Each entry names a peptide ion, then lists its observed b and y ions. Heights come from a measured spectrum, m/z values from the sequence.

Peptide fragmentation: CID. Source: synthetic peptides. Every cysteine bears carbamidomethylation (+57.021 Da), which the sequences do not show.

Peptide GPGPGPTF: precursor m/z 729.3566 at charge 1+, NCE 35
'267.134','1' [y2]
'309.156','3' [b4]
'364.187','16' [y3]
'366.177','12' [b5]
'421.208','6' [y4]
'463.230','4' [b6]
'518.261','100' [y5]
'564.278','30' [b7]
'575.282','72' [y6]
'672.335','11' [y7]

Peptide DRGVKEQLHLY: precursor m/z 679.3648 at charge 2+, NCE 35
'272.135','1' [b2]
'295.165','2' [y2]
'428.225','3' [b4]
'432.224','6' [y3]
'465.756','2' [y7^2+]
'515.290','2' [y8^2+]
'532.286','56' [b9^2+]
'545.308','2' [y4]
'556.320','5' [b5]
'588.828','100' [b10^2+]
'621.851','26' [y10^2+]
'685.363','3' [b6]
'802.409','3' [y6]
'813.421','6' [b7]
'926.505','14' [b8]
'930.504','2' [y7]
'1063.564','3' [b9]
'1086.594','2' [y9]

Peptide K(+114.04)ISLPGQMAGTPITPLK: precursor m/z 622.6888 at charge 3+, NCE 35
'260.197','2' [y2]
'327.203','1' [b5^2+]
'334.721','11' [y6^2+]
'356.229','17' [b2]
'357.250','28' [y3]
'385.245','7' [y7^2+]
'413.755','5' [y8^2+]
'419.743','22' [b7^2+]
'443.261','6' [b3]
'449.274','4' [y9^2+]
'458.297','17' [y4]
'485.263','71' [b8^2+]
'514.794','11' [y10^2+]
'520.781','92' [b9^2+]
'549.292','17' [b10^2+]
'556.345','35' [b4]
'571.381','6' [y5]
'578.823','18' [y11^2+]
'599.816','100' [b11^2+]
'607.334','9' [y12^2+]
'648.342','1' [b12^2+]
'653.398','2' [b5]
'655.860','11' [y13^2+]
'668.434','61' [y6]
'704.884','9' [b13^2+]
'710.420','7' [b6]
'712.403','3' [y14^2+]
'755.408','39' [b14^2+]
'769.482','14' [y7]
'803.935','8' [b15^2+]
'812.461','3' [y16^2+]
'826.503','66' [y8]
'838.478','34' [b7]
'860.477','11' [b16^2+]
'897.540','15' [y9]
'969.519','11' [b8]
'1028.581','4' [y10]
'1040.556','5' [b9]
'1097.577','2' [b10]
'1198.625','3' [b11]

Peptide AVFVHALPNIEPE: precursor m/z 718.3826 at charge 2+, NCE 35
'245.113','36' [y2]
'374.156','7' [y3]
'596.330','4' [b11^2+]
'625.346','3' [b6]
'633.330','2' [y11^2+]
'644.856','3' [b12^2+]
'682.864','2' [y12^2+]
'698.336','54' [y6]
'738.430','57' [b7]
'811.420','2' [y7]
'835.482','1' [b8]
'949.525','2' [b9]
'1062.609','34' [b10]
'1191.652','100' [b11]

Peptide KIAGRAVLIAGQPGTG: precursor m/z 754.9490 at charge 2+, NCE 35
'313.223','23' [b3]
'331.161','49' [y4]
'370.245','7' [b4]
'459.220','2' [y5]
'461.813','1' [b9^2+]
'497.332','2' [b10^2+]
'516.241','3' [y6]
'526.346','3' [b5]
'570.330','2' [y12^2+]
'587.278','12' [y7]
'589.872','14' [b12^2+]
'597.383','2' [b6]
'634.359','1' [y14^2+]
'638.398','5' [b13^2+]
'666.909','8' [b14^2+]
'690.902','3' [y15^2+]
'696.452','16' [b7]
'700.362','8' [y8]
'717.433','30' [b15^2+]
'809.536','16' [b8]
'813.446','5' [y9]
'922.620','49' [b9]
'993.657','26' [b10]
'1050.678','9' [b11]
'1178.737','100' [b12]
'1196.675','2' [y13]
'1267.712','5' [y14]
'1380.796','2' [y15]

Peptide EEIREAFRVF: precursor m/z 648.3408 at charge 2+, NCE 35
'259.092','1' [b2]
'265.155','1' [y2]
'421.256','2' [y3]
'462.756','2' [y7^2+]
'516.267','27' [b8^2+]
'519.298','100' [y8^2+]
'528.278','3' [b4]
'565.801','11' [b9^2+]
'568.324','4' [y4]
'583.819','16' [y9^2+]
'639.361','35' [y5]
'657.320','2' [b5]
'728.357','2' [b6]
'768.404','8' [y6]
'875.426','2' [b7]

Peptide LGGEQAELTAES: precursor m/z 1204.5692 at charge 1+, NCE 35
'485.235','2' [b5]
'556.273','3' [b6]
'649.304','3' [y6]
'685.315','15' [b7]
'720.341','2' [y7]
'798.399','32' [b8]
'848.400','2' [y8]
'899.447','25' [b9]
'970.484','39' [b10]
'1034.464','2' [y10]
'1099.527','100' [b11]

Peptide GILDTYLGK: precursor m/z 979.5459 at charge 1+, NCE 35
'284.197','3' [b3]
'317.218','23' [y3]
'399.224','17' [b4]
'480.282','35' [y4]
'500.271','9' [b5]
'581.329','100' [y5]
'663.335','76' [b6]
'696.356','38' [y6]
'776.419','51' [b7]
'809.440','42' [y7]
'833.440','28' [b8]
'922.524','2' [y8]

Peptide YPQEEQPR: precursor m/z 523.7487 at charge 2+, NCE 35
'261.123','6' [b2]
'272.172','15' [y2]
'389.182','3' [b3]
'393.691','8' [y6^2+]
'400.230','8' [y3]
'442.217','100' [y7^2+]
'518.225','3' [b4]
'529.273','8' [y4]
'647.267','3' [b5]
'658.315','17' [y5]
'775.326','4' [b6]
'786.374','27' [y6]
'883.427','3' [y7]

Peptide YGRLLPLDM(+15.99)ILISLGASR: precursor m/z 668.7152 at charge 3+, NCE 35
'245.642','1' [b4^2+]
'262.151','7' [y2]
'333.188','17' [y3]
'352.208','2' [y7^2+]
'390.210','100' [y4]
'408.751','3' [y8^2+]
'465.293','3' [y9^2+]
'490.277','2' [b4]
'503.294','31' [y5]
'538.284','18' [b9^2+]
'538.810','25' [y10^2+]
'590.326','73' [y6]
'594.826','35' [b10^2+]
'603.361','26' [b5]
'651.368','43' [b11^2+]
'700.414','3' [b6]
'701.392','32' [y13^2+]
'703.410','70' [y7]
'707.910','44' [b12^2+]
'751.426','31' [b13^2+]
'757.934','2' [y14^2+]
'807.968','60' [b14^2+]
'813.498','7' [b7]
'814.476','3' [y15^2+]
'816.494','45' [y8]
'836.479','49' [b15^2+]
'871.997','34' [b16^2+]
'915.513','15' [b17^2+]
'928.525','5' [b8]
'929.578','9' [y9]
'1075.560','7' [b9]
'1076.613','5' [y10]
'1188.645','6' [b10]
'1301.729','4' [b11]

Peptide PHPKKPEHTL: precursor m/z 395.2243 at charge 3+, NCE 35
'233.150','4' [y2]
'235.119','63' [b2]
'294.684','5' [b5^2+]
'298.656','4' [y5^2+]
'362.703','12' [y6^2+]
'460.267','1' [b4]
'475.277','100' [y8^2+]
'476.262','54' [b8^2+]
'526.785','4' [b9^2+]
'543.806','7' [y9^2+]
'596.304','5' [y5]
'724.399','2' [y6]

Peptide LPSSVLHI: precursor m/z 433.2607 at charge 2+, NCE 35
'211.144','11' [b2]
'269.161','2' [y2]
'298.176','1' [b3]
'328.192','2' [y6^2+]
'367.713','24' [b7^2+]
'376.719','100' [y7^2+]
'382.245','4' [y3]
'481.313','2' [y4]
'484.277','1' [b5]
'568.345','3' [y5]
'597.361','3' [b6]
'655.377','26' [y6]
'734.420','4' [b7]
'752.430','10' [y7]

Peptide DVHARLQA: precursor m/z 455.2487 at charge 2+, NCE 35
'331.198','1' [y3]
'348.201','100' [y6^2+]
'352.162','14' [b3]
'397.735','28' [y7^2+]
'410.725','35' [b7^2+]
'423.199','3' [b4]
'487.299','6' [y4]
'558.336','28' [y5]
'579.300','3' [b5]
'692.384','3' [b6]
'695.395','9' [y6]

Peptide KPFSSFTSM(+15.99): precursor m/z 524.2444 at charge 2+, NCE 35
'166.053','38' [y1]
'226.155','16' [b2]
'253.085','59' [y2]
'354.133','26' [y3]
'373.223','17' [b3]
'441.721','7' [b8^2+]
'460.255','19' [b4]
'501.201','14' [y4]
'547.287','14' [b5]
'588.233','9' [y5]
'675.265','14' [y6]
'694.356','52' [b6]
'795.404','100' [b7]
'822.334','17' [y7]
'882.436','90' [b8]
'919.387','2' [y8]